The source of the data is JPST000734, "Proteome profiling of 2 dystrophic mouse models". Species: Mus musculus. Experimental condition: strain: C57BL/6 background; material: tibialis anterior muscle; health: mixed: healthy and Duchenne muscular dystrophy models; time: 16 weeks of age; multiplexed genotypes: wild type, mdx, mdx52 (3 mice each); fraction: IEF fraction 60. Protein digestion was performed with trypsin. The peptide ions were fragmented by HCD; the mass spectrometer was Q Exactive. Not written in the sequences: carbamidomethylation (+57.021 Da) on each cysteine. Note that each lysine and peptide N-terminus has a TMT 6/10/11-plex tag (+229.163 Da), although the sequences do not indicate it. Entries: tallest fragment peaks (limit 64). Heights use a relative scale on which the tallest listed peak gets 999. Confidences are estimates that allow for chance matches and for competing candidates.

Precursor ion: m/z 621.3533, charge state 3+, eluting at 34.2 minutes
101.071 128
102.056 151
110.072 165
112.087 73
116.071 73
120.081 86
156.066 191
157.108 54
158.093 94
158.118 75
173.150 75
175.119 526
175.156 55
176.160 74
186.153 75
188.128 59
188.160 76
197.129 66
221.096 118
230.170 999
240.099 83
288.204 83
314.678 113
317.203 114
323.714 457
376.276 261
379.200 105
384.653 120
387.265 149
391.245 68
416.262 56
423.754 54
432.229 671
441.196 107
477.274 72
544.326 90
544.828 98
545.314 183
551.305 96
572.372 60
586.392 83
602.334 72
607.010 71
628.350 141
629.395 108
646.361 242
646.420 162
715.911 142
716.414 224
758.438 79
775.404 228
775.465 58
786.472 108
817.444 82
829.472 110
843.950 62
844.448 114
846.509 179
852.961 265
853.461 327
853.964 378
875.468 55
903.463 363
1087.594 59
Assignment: SDLTEQIAEGGKR
Confidence in the match: 0.99
Not ruled out: n/a
Modifications: only the fixed ones
Molecular formula: C73[13C]8H138N20[15N]2O27
Explained intensity: 59%
Precursor neutral mass: 1861.038 Da
Order not shown by the fragments: G10-K12
Peak identities: y1 175.12; y4 646.42; y4^2+ 323.71; y5 775.47; y6 846.51; y6^2+ 423.75; y8^2+ 544.33; y11^2+ 715.91; b1 317.20; b2 432.23; b3 545.31; b4 646.36; b5 775.40; b6 903.46; b8 1087.59; y1-H2O 157.11; y1-NH3 158.09; y3-NH3 572.37; y4-NH3 629.40; y5-NH3 758.44; y6-NH3 829.47; b4-H2O 628.35; a6 875.47; imm Q 101.07; imm E 102.06; imm R-NH3 112.09; whole tag 230.17; y8^2+ iso1 544.83; y11^2+ iso1 716.41